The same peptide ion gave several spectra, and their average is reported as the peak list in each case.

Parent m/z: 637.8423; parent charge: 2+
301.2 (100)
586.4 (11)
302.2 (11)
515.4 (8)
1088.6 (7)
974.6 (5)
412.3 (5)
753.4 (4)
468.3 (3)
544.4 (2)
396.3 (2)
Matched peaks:
515.4,y5
586.4,y6 +A
1088.6,y11
396.3,y4-H2O
301.2,y3 or b3
Match: SVNMGTVATIPGK (fairly confident)
PTMs: none
Monoisotopic mass: 1273.6700 Da
Backbone bonds with an ion: 3 of 12
Residues the ladder does not order: S1-V2, N3-V7, T9-K13

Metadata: In terms of species, the sample is from Zea mays. How were the ions fragmented? By HCD. Fragments were measured at unit resolution, so match them within 0.5 m/z.